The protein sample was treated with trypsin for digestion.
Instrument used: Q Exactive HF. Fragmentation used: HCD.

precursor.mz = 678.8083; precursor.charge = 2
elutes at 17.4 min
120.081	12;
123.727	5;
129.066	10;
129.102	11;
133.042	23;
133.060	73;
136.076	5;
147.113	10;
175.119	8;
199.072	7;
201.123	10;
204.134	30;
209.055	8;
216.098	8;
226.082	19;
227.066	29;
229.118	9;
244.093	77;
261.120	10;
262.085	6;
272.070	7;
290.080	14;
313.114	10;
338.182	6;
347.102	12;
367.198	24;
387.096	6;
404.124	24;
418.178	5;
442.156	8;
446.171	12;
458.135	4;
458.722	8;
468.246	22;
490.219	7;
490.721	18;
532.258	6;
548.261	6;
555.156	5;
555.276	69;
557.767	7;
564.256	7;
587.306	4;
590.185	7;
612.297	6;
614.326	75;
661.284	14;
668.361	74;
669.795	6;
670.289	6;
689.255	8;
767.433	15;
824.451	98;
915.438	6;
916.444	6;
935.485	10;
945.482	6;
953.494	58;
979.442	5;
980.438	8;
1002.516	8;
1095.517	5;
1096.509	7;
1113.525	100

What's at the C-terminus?
It is lysine (K).

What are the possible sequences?
DQC[Carbamidomethyl]EGVISTYGK
Reliability: 99%
Not ruled out: nothing close

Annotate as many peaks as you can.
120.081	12 [none];
123.727	5 [none];
129.066	10 [none];
129.102	11 [y1-H2O];
133.042	23 [Imm-C(cam)];
133.060	73 [none];
136.076	5 [Imm-Y];
147.113	10 [y1];
175.119	8 [none];
199.072	7 [none];
201.123	10 [IS internal];
204.134	30 [y2];
209.055	8 [none];
216.098	8 [a2];
226.082	19 [b2-H2O];
227.066	29 [b2-NH3];
229.118	9 [none];
244.093	77 [b2];
261.120	10 [none];
262.085	6 [C[Carbamidomethyl]E-CO internal];
272.070	7 [C[Carbamidomethyl]E-H2O internal];
290.080	14 [C[Carbamidomethyl]E internal];
313.114	10 [none];
338.182	6 [none];
347.102	12 [C[Carbamidomethyl]EG internal];
367.198	24 [y3];
387.096	6 [b3-NH3];
404.124	24 [b3];
418.178	5 [none];
442.156	8 [none];
446.171	12 [C[Carbamidomethyl]EGV internal];
458.135	4 [none];
458.722	8 [none];
468.246	22 [y4];
490.219	7 [none];
490.721	18 [none];
532.258	6 [none];
548.261	6 [y10-H2O++];
555.156	5 [none];
555.276	69 [y5];
557.767	7 [none];
564.256	7 [none];
587.306	4 [none];
590.185	7 [b5];
612.297	6 [none];
614.326	75 [none];
661.284	14 [none];
668.361	74 [y6];
669.795	6 [none];
670.289	6 [precursor-NH3++];
689.255	8 [b6];
767.433	15 [y7];
824.451	98 [y8];
915.438	6 [none];
916.444	6 [none];
935.485	10 [y9-H2O];
945.482	6 [none];
953.494	58 [y9];
979.442	5 [none];
980.438	8 [none];
1002.516	8 [none];
1095.517	5 [y10-H2O];
1096.509	7 [none];
1113.525	100 [y10]

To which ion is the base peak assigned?
m/z 1113.525 is assigned as y10, that is, the last 10 residues (CEGVISTYGK), charge 1+.